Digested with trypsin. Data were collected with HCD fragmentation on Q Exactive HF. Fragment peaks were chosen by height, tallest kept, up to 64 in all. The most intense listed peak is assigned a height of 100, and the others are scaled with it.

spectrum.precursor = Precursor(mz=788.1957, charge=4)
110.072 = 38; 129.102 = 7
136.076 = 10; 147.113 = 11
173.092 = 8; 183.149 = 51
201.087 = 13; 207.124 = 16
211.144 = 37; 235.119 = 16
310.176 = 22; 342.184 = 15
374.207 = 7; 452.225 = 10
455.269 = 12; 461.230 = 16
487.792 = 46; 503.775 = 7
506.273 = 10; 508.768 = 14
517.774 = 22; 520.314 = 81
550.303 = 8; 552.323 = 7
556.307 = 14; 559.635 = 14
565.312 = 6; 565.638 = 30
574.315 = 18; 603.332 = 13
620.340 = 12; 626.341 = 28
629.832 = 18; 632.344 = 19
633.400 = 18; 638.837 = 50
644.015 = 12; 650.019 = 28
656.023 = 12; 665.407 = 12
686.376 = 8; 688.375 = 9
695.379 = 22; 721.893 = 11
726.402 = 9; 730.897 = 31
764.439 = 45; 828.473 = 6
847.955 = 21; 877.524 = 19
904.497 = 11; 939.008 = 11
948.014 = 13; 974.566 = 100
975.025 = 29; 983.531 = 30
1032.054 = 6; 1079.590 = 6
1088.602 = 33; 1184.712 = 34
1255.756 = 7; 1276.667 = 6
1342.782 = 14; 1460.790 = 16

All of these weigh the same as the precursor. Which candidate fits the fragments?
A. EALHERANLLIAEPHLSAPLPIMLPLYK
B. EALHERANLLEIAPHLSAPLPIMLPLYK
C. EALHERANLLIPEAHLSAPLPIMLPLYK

Answer: B
Series b and y, matched ions: 28 for A, 30 for B and 26 for C.

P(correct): 99%
Peak assignments: 110.07 is imm(H), 129.10 is y1-H2O, 136.08 is imm(Y), 147.11 is y1, 173.09 is a2, 183.15 is int. PL-CO, 201.09 is b2, 207.12 is int. PH-CO, 211.14 is int. PL, 235.12 is int. PH, 310.18 is y2, 342.18 is int. PIM, 374.21 is y6-NH3++, 452.23 is b8-H2O++, 455.27 is int. LPIM, 461.23 is b8++, 487.79 is y8++, 506.27 is int. PHLSA, 508.77 is b9-H2O++, 517.77 is b9++, 520.31 is y4, 552.32 is int. PLPIM, 565.31 is b10-H2O++, 565.64 is b15+++, 574.32 is b10++, 603.33 is b16+++, 629.83 is b11-H2O++, 632.34 is b17+++, 633.40 is y5, 638.84 is b11++, 656.02 is b18+++, 665.41 is int. PLPIML, 686.38 is b12-H2O++, 688.38 is b19+++, 695.38 is b12++, 721.89 is b13-H2O++, 730.90 is b13++, 764.44 is y6, 847.96 is b15++, 877.52 is y7, 904.50 is b16++, 939.01 is b17-H2O++, 948.01 is b17++, 975.03 is b18-NH3++, 983.53 is b18++, 1032.05 is b19++, 1079.59 is b20-H2O++, 1088.60 is b20++, 1184.71 is y10, 1255.76 is y11, 1276.67 is b11, 1342.78 is y12, 1460.79 is b13